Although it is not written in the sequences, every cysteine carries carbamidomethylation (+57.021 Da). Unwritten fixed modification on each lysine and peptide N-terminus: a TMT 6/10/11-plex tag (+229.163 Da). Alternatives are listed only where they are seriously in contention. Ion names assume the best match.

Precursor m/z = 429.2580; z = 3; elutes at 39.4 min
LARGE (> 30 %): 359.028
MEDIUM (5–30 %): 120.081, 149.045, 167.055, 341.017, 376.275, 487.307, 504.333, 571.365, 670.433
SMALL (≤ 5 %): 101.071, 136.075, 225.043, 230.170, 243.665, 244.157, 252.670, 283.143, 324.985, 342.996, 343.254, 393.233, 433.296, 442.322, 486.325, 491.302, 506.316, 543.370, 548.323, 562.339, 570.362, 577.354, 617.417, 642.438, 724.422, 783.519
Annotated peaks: 120.08 (immonium F); 136.08 (immonium Y); 230.17 (cleaved tag); 376.28 (y1); 393.23 (b1); 491.30 (y2); 506.32 (b2); 562.34 (y3); 577.35 (b3); 724.42 (b4)
Matches:
1. YLAFADK (fairly confident)
Monoisotopic mass: 1284.7484 Da; Error: +3.0 ppm; Matched intensity: 16%
Likely interfering peptide: LVEVIQK, charge 3, m/z 429.62; its peaks: 442.32 (b2); 504.33 (y2); 571.37 (b3); 617.42 (y3); 670.43 (b4); 783.52 (b5)

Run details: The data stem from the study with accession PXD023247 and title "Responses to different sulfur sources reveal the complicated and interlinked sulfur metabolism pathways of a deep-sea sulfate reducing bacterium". The specimen is from Oceanidesulfovibrio marinus. Conditions of this sample: run type: fraction series; strain: CS1; material: cells. Enzyme used for proteolysis: trypsin. Fragment spectra were generated by HCD and measured on Q Exactive Plus.